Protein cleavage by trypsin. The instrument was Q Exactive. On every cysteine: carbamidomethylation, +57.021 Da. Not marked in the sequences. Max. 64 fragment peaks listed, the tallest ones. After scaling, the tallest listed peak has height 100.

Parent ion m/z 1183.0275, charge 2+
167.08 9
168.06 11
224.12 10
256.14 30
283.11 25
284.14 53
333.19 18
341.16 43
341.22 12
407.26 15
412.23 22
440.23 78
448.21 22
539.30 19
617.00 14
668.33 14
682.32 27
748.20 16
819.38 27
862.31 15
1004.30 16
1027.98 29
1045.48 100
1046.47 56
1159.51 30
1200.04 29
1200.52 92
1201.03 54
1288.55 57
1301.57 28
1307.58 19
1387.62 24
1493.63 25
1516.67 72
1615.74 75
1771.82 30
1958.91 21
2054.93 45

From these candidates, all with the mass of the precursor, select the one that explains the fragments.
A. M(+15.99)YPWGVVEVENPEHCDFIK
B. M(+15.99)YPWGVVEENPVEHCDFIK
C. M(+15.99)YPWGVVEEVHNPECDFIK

Which one? A, M(+15.99)YPWGVVEVENPEHCDFIK. Matching the b and y ions to the spectrum gives 12 for A, 9 for B and 9 for C.

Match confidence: probable
Ions assigned: 1045.48 y8+, 440.23 int. PWGV, 1615.74 y13+, 1516.67 y12+, 1288.55 y10+, 284.14 int. PW, 2054.93 y17+, 1771.82 y15+, 256.14 int. PW-CO, 1159.51 y9+, 1027.98 y17++, 819.38 y6+, 682.32 y5+, 283.11 a2+, 1387.62 y11+, 539.30 int. PWGVV, 407.26 y3+